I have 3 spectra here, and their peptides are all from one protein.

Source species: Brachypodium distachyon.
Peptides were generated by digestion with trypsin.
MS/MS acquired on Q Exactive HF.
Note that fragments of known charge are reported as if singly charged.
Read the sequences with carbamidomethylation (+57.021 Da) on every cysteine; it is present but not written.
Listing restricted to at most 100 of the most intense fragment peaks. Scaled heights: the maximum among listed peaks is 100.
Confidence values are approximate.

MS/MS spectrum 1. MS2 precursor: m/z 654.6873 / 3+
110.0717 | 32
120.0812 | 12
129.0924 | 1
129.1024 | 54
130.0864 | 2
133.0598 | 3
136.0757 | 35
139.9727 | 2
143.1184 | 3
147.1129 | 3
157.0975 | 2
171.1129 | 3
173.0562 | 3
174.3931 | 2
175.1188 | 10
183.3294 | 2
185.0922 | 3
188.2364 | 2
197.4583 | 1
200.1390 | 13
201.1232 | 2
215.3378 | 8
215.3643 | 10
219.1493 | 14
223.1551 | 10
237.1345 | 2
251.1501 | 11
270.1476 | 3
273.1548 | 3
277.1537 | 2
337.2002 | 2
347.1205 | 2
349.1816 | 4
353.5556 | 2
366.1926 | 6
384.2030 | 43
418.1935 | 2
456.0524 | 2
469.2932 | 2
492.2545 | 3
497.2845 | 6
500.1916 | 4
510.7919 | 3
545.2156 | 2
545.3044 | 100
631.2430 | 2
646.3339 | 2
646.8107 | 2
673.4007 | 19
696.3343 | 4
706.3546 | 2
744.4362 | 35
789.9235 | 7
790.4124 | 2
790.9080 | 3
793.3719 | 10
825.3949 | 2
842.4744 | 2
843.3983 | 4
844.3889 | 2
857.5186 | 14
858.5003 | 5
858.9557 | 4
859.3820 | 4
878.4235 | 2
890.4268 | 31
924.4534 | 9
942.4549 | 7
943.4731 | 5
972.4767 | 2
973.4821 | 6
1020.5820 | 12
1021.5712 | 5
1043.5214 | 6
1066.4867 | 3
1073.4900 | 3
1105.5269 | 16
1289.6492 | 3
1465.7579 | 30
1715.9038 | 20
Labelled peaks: 175.1188 -> y1 | 349.1816 -> y3 | 545.3044 -> y5 | 273.1548 -> y5(2+) | 673.4007 -> y6 | 337.2002 -> y6(2+) | 744.4362 -> y7 | 857.5186 -> y8 | 1020.5820 -> y9 | 510.7919 -> y9(2+) | 1465.7579 -> y14 | 789.9235 -> y15(2+) | 1715.9038 -> y16 | 384.2030 -> b3 | 497.2845 -> b4 | 843.3983 -> b8 | 942.4549 -> b9 | 1105.5269 -> b10 | 1289.6492 -> b12 | 366.1926 -> b3-18 | 825.3949 -> b8-18 | 924.4534 -> b9-18 | 219.1493 -> a2 | 469.2932 -> a4 | 143.1184 -> LG-28 internal | 171.1129 -> LG internal | 200.1390 -> AK internal | 223.1551 -> HL-28 internal | 237.1345 -> VH internal | 251.1501 -> HL internal | 277.1537 -> YL internal | 347.1205 -> GSDS internal | 110.0717 -> imm. H | 120.0812 -> imm. F | 136.0757 -> imm. Y
Top hit: FVHLGSDSVYLAKPVSSR
How sure: high

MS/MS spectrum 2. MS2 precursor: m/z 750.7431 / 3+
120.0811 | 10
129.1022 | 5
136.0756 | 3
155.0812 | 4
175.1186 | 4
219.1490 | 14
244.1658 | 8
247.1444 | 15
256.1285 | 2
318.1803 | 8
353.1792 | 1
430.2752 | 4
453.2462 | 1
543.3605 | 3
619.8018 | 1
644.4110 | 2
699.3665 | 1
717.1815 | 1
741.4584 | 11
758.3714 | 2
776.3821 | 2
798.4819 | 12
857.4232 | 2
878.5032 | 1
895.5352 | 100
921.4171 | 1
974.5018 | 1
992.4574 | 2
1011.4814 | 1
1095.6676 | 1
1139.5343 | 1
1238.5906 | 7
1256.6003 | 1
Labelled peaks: 175.1186 -> y1 | 430.2752 -> y4 | 543.3605 -> y5 | 644.4110 -> y6 | 741.4584 -> y7 | 798.4819 -> y8 | 895.5352 -> y9 | 1095.6676 -> y11 | 247.1444 -> b2 | 318.1803 -> b3 | 1256.6003 -> b12 | 878.5032 -> y9-17 | 1238.5906 -> b12-18 | 619.8018 -> b12-18(2+) | 219.1490 -> a2 | 155.0812 -> PG internal | 256.1285 -> GPT internal | 353.1792 -> PGPT internal | 120.0811 -> imm. F | 136.0756 -> imm. Y
Top hit: VFAYGTSKETATVPGPTIIAAR
How sure: high

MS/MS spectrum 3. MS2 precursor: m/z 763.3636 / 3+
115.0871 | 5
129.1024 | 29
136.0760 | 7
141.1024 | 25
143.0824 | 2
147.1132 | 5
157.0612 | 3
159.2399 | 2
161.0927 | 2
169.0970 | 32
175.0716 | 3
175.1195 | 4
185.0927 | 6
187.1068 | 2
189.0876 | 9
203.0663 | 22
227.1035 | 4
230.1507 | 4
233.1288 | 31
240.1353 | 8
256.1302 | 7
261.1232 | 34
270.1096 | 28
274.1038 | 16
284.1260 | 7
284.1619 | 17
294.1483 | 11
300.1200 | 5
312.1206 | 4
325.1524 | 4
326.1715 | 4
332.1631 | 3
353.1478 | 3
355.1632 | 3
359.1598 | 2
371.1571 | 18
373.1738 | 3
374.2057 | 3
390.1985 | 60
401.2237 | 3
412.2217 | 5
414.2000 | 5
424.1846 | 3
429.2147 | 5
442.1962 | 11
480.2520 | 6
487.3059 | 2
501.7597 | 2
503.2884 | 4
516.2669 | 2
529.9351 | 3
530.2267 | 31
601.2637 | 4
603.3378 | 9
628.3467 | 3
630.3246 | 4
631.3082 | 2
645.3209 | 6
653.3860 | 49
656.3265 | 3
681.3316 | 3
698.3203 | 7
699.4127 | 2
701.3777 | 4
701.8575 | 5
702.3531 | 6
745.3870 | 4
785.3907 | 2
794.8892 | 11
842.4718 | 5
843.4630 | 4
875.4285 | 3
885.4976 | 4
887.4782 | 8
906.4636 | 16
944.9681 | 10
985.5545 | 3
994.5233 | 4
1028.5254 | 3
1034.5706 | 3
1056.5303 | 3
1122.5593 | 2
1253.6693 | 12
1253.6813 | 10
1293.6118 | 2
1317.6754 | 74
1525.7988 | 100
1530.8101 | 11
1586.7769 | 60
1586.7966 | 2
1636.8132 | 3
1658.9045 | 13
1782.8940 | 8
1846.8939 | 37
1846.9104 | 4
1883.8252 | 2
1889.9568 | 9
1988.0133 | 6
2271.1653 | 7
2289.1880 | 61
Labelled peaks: 147.1132 -> y1 | 294.1483 -> y2 | 480.2520 -> y4 | 906.4636 -> y8 | 1317.6754 -> y12 | 1586.7769 -> y15 | 875.4285 -> y16(2+) | 1846.8939 -> y17 | 203.0663 -> b2 | 274.1038 -> b3 | 371.1571 -> b4 | 442.1962 -> b5 | 129.1024 -> y1-18 | 230.1507 -> y2-64 | 1253.6813 -> y12-64 | 1782.8940 -> y17-64 | 353.1478 -> b4-18 | 424.1846 -> b5-18 | 175.0716 -> a2 | 414.2000 -> a5 | 240.1353 -> APA internal | 270.1096 -> PGD internal | 284.1260 -> DAP internal | 332.1631 -> APY internal | 355.1632 -> DAPA internal | 412.2217 -> PGEK internal | 429.2147 -> PAPY internal | 530.2267 -> PYPGD internal | 136.0760 -> imm. Y
Top hit: SDAPAPYPGDPGEKPETVSVM(+15.99)K
How sure: high

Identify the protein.
Plastocyanin-like domain-containing protein (LOC100839694, I1HBL0).

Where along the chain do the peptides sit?
VFAYGTSKETATVPGPTIIAAR (88-109), FVHLGSDSVYLAKPVSSR (315-332), SDAPAPYPGDPGEKPETVSVMK (362-383).

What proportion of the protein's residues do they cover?
62 out of 615 residues (10%).